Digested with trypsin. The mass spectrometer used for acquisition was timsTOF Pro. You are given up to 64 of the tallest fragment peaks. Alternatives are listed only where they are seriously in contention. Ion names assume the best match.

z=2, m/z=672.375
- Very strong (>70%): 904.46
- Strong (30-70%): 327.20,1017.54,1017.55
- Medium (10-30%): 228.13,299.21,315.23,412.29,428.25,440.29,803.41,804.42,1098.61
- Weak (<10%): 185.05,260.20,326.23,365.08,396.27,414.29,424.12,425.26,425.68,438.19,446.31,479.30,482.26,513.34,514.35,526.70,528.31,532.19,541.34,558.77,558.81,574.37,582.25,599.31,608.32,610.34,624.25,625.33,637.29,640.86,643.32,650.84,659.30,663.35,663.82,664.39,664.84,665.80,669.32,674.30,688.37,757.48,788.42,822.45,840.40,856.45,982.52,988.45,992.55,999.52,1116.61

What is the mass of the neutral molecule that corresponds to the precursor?
1342.735 Da, the result of (m/z minus 1.00728) times 2.

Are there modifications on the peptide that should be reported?
Yes, list deamidation on N7.

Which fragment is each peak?
260.20  y2 +IK
688.37  y6
803.41  y7 +N[Deamidated]
904.46  y8 +T
1017.55  y9 +L
1116.61  y10 +V
558.81  y10++
228.13  b3 +GGL
327.20  b4 +V
440.29  b5 +L
541.34  b6 +T
999.52  y9-H2O
1098.61  y10-H2O
299.21  a4

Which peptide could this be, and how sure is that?
GGLVLTN[Deamidated]DEAIIK
Match confidence: 0.95
Close rivals: none

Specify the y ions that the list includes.
y2, y6, y7, y8, y9 and y10.

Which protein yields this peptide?
Serine hydroxymethyltransferase (glyA, Q9A8J6), residues 244 to 256.

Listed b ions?
b3, b4, b5 and b6.

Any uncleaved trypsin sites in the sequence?
Missed sites: 0.